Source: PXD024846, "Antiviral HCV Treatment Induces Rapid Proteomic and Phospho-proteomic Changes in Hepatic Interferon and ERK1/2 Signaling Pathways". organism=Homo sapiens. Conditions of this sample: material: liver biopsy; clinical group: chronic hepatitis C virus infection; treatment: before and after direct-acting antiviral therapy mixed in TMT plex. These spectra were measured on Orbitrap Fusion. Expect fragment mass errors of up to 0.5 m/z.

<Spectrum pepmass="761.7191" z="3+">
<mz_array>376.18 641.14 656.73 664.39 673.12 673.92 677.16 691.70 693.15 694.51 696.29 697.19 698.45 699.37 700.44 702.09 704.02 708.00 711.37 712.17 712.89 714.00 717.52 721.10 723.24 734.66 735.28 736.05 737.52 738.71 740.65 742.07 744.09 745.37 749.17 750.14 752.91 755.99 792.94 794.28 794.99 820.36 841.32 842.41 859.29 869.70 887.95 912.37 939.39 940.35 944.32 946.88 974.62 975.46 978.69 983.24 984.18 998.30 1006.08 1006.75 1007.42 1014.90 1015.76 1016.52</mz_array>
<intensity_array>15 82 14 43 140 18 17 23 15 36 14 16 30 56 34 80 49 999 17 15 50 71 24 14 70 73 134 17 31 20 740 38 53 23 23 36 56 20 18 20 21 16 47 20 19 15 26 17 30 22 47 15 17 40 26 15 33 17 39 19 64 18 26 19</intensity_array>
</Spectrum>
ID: no confident match
Precursor neutral mass: 2282.135 Da